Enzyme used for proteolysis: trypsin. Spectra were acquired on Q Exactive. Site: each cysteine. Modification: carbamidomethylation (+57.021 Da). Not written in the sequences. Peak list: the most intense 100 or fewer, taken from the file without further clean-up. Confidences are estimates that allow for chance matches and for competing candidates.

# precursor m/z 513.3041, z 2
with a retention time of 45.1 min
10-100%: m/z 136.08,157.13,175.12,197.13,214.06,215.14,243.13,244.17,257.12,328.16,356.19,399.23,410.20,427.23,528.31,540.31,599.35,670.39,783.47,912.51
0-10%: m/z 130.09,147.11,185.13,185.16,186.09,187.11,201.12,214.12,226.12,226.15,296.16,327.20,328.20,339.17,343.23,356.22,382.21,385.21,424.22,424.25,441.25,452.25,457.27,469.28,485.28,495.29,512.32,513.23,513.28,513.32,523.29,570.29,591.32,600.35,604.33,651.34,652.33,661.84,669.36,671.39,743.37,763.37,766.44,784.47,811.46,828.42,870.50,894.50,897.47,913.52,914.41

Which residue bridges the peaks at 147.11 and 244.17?
The interval measures 97.06 and matches proline (P), residue mass 97.05.

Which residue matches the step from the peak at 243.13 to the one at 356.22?
Gap 113.09: leucine or isoleucine (L/I), residue mass 113.08.

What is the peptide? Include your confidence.
1. IEIAAANVPK (0.99)

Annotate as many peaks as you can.
243.13  b2
215.14  a2
244.17  y2
670.39  y7
783.47  y8
599.35  y6
912.51  y9
328.16  internal-AAAN
528.31  y5
157.13  internal-IA-CO
257.12  internal-AAN
356.19  internal-AANV
197.13  internal-VP
185.13  internal-IA
147.11  y1
671.39  y7 13C
457.27  y4
784.47  y8 13C
356.22  b3
130.09  y1-NH3
226.15  y2-H2O
382.21  internal-ANVP
343.23  y3
214.12  internal-NV
186.09  internal-AN
600.35  y6 13C
385.21  internal-EIAA
894.50  y9-H2O
327.20  internal-IAAA
766.44  y8-NH3
913.52  y9 13C

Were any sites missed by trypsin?
The peptide contains none.